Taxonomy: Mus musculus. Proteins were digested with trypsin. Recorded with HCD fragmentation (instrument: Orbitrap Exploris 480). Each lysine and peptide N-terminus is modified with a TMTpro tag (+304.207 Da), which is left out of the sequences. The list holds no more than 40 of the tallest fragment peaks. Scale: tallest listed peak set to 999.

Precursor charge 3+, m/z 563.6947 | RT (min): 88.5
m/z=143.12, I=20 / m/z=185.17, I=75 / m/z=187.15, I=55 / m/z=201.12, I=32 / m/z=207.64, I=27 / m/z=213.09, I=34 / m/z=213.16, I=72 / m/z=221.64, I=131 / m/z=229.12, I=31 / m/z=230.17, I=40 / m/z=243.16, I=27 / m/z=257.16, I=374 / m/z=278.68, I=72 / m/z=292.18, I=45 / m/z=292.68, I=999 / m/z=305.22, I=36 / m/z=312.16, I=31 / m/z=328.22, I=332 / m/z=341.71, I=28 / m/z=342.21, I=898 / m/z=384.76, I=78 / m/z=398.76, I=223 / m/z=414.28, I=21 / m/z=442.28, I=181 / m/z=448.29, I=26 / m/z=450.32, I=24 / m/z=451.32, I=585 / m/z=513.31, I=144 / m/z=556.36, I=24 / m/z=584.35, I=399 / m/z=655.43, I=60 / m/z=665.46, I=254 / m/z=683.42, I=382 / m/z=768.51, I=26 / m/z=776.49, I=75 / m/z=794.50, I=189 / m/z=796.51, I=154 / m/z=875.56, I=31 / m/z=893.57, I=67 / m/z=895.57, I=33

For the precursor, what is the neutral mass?
The neutral mass is 1688.062 Da, from (m/z − 1.00728) × 3.

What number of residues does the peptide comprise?
10 residues.

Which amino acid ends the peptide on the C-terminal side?
Lysine, written K.

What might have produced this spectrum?
HAAVLVETIK (prob. 0.99)

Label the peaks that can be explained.
185.17 -> internal-VL-CO | 201.12 -> internal-VE-CO | 213.16 -> internal-VL | 221.64 -> b1 2+ | 229.12 -> internal-VE | 257.16 -> b2 2+ | 292.68 -> b3 2+ | 305.22 -> tag ion | 342.21 -> b4 2+ | 398.76 -> b5 2+ | 414.28 -> a1 | 442.28 -> b1 | 448.29 -> b6 2+ | 451.32 -> y1 | 513.31 -> b2 | 556.36 -> a3 | 584.35 -> b3 | 655.43 -> a4 | 665.46 -> y3 | 683.42 -> b4 | 768.51 -> a5 | 776.49 -> y4-H2O | 794.50 -> y4 | 796.51 -> b5 | 875.56 -> y5-H2O | 893.57 -> y5 | 895.57 -> b6

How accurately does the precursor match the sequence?
The calculated m/z comes out at 563.6900, for an error of +8.3 ppm.